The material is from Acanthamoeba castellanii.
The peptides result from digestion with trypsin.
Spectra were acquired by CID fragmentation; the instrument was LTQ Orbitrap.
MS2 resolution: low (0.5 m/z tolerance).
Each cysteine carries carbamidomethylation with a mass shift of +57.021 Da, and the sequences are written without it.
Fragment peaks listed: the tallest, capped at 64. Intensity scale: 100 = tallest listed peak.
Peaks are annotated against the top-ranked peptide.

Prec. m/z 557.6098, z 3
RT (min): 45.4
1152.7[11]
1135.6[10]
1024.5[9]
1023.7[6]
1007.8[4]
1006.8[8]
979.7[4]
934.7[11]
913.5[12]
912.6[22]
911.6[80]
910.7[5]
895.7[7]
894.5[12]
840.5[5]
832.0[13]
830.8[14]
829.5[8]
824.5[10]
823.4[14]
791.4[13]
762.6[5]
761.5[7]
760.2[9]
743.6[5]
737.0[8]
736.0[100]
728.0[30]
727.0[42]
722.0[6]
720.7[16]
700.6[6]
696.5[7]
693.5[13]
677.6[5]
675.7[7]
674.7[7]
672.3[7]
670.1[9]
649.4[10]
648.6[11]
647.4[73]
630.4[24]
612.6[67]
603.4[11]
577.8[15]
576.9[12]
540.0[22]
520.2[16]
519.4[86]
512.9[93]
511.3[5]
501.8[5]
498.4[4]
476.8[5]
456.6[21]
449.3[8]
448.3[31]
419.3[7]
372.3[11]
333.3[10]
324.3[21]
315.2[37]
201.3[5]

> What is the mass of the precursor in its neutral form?
That works out to 1669.808 Da: (m/z − 1.00728) × 3.

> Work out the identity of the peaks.
333.3 (y3) | 448.3 (y4) | 519.4 (y5) | 647.4 (y6) | 324.3 (y6++) | 736.0 (y14++) | 201.3 (b2) | 693.5 (b7) | 840.5 (b8) | 911.6 (b9) | 456.6 (b9++) | 1024.5 (b10) | 512.9 (b10++) | 1152.7 (b11) | 576.9 (b11++) | 612.6 (b12++) | 670.1 (b13++) | 720.7 (b14++) | 315.2 (y3-H2O) | 630.4 (y6-NH3) | 743.6 (y7-NH3) | 727.0 (y14-H2O++) | 894.5 (b9-NH3) | 1135.6 (b11-NH3) | 603.4 (b12-H2O++) | 449.3 (y4 13C) | 520.2 (y5 13C) | 648.6 (y6 13C) | 895.7 (b9-NH3 13C) | 912.6 (b9 13C)

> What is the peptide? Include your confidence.
* SLGASNYFALQADTGR [0.99]

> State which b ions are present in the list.
b2, b7, b8, b9, b10, b11, b12, b13 and b14.

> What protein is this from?
PQQ enzyme repeat domain containing protein (ACA1_088220, L8GUL7), residues 494 to 509; it is shared, with other genes numbering 1.

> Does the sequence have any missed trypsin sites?
No missed sites.